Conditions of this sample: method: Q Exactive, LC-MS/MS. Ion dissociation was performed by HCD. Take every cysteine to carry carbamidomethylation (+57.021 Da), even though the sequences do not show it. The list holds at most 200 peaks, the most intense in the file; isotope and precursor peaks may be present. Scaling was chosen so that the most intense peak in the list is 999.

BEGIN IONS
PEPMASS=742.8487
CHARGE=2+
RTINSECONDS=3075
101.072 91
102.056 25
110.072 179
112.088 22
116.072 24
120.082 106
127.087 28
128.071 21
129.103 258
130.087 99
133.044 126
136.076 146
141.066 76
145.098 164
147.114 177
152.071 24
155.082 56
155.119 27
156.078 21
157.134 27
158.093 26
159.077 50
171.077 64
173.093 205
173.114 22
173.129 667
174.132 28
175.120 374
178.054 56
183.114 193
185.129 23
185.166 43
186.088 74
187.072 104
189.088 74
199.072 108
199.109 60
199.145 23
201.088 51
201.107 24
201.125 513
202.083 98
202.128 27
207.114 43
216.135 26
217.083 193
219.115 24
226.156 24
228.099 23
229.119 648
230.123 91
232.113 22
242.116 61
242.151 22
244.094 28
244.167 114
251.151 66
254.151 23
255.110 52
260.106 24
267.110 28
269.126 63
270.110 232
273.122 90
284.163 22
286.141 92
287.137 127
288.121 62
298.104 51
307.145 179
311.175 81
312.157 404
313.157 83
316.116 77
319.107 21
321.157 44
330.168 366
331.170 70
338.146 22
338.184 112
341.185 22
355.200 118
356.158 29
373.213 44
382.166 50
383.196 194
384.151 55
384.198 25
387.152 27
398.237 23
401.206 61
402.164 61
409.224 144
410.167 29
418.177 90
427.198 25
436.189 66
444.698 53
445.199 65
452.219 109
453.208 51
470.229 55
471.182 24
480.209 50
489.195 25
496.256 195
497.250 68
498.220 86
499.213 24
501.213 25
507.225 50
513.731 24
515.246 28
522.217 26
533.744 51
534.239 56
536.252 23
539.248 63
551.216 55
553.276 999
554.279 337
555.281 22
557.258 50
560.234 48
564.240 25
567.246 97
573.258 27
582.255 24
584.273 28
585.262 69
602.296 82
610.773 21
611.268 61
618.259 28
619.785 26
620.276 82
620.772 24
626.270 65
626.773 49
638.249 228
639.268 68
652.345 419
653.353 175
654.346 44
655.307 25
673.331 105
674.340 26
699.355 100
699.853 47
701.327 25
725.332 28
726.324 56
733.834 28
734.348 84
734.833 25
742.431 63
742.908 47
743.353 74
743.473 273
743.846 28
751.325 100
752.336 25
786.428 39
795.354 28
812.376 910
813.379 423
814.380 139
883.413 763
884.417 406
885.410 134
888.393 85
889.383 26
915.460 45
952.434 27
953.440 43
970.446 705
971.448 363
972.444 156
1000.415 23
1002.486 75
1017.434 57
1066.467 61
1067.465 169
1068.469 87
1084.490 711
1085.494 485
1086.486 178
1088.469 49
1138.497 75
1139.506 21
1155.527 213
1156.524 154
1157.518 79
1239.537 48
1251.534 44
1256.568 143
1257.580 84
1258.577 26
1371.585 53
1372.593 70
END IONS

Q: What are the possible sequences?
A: IDTANSACVGSAYR
Probability correct: 0.99
Next best: none close

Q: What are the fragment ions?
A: imm(R-NH3) (112.088), imm(C(cam)) (133.044), imm(Y) (136.076), internal-SA-H2O (141.066), internal-TA-CO (145.098), internal-TA-H2O (155.082), y1-NH3 (158.093), internal-SA (159.077), internal-TA (173.093), y1 (175.120), internal-AN (186.088), internal-DT-CO (189.088), internal-DT-H2O (199.072), a2 (201.125), internal-NS (202.083), a2 isotope (202.128), internal-DT (217.083), b2 (229.119), b2 isotope (230.123), internal-CV-CO (232.113), internal-ANS-H2O (255.110), internal-CV (260.106), internal-TAN-H2O (269.126), internal-DTA-H2O (270.110), internal-ANS (273.122), internal-TAN (287.137), internal-DTA (288.121), b3-H2O (312.157), b3-H2O isotope (313.157), internal-SAC (319.107), y2-NH3 (321.157), b3 (330.168), b3 isotope (331.170), y2 (338.184), a4 (373.213), b4-H2O (383.196), b4-H2O isotope (384.198), b4 (401.206), internal-DTAN (402.164), y3 (409.224), internal-SACV (418.177), y4 (496.256), b5-NH3 (498.220), b5 (515.246), y10-H2O++ (533.744), y10-NH3++ (534.239), y5-NH3 (536.252), y5 (553.276), y5 isotope (554.279), y5 2nd isotope (555.281), b6-H2O (584.273), y12-H2O++ (619.785), y12-NH3++ (620.276), y12-NH3++ isotope (620.772), y6 (652.345), y6 isotope (653.353), b7-H2O (655.307), y7-NH3 (795.354), y7 (812.376), y7 isotope (813.379), y7 2nd isotope (814.380), y8 (883.413), y8 isotope (884.417), y9-H2O (952.434), y9 (970.446), y9 isotope (971.448), y9 2nd isotope (972.444), y10-NH3 (1067.465), y10-NH3 isotope (1068.469), y10 (1084.490), y10 isotope (1085.494), y11-NH3 (1138.497), y11-NH3 isotope (1139.506), y11 (1155.527), y11 isotope (1156.524), y11 2nd isotope (1157.518), y12 (1256.568), y12 isotope (1257.580), y12 2nd isotope (1258.577)

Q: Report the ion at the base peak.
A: That peak, m/z 553.276, is y5: the last 5 residues (GSAYR), charge 1+.

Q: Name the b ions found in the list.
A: b2, b3, b4 and b5.

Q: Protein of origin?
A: Xylulose kinase (XYLB, O75191), residues 463 to 476.